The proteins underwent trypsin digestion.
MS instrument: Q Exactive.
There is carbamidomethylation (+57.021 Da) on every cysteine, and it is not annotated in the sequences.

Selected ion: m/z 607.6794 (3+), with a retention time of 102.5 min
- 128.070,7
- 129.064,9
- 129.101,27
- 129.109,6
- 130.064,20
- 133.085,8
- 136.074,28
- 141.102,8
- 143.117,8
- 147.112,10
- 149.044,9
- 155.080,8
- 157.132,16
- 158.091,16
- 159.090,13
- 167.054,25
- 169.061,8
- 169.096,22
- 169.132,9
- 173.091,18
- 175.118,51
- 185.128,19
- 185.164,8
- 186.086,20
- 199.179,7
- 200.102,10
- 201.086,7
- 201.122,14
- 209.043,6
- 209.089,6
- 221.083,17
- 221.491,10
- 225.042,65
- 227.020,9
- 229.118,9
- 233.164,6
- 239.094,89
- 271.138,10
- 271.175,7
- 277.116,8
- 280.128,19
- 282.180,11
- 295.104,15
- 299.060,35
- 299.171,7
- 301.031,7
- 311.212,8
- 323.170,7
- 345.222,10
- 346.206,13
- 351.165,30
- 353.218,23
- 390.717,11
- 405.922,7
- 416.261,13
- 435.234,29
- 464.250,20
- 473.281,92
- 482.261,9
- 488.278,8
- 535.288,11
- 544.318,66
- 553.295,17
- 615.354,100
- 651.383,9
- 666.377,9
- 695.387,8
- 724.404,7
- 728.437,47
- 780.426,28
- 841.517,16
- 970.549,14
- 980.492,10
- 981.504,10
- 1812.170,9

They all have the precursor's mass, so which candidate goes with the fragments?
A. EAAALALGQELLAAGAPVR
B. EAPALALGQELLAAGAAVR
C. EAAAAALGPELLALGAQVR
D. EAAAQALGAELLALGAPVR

B.

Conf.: 99%
Peak annotations:
- int(AG), 129.064
- int(AP-28), 141.102
- int(AL-28), 157.132
- y1-17, 158.091
- int(AP), 169.096
- a2, 173.091
- y1, 175.118
- int(AL), 185.128
- int(GQ), 186.086
- int(AAG), 200.102
- b2, 201.086
- int(AAGA), 271.138
- b3-18, 280.128
- int(PAL), 282.180
- int(LGQ), 299.171
- y3, 345.222
- b4-18, 351.165
- int(APAL), 353.218
- y4, 416.261
- b5-18, 464.250
- y5, 473.281
- b5, 482.261
- b6-18, 535.288
- y6, 544.318
- b6, 553.295
- y7, 615.354
- b7, 666.377
- y8, 728.437
- y9, 841.517
- b10, 980.492
- b10 13C, 981.504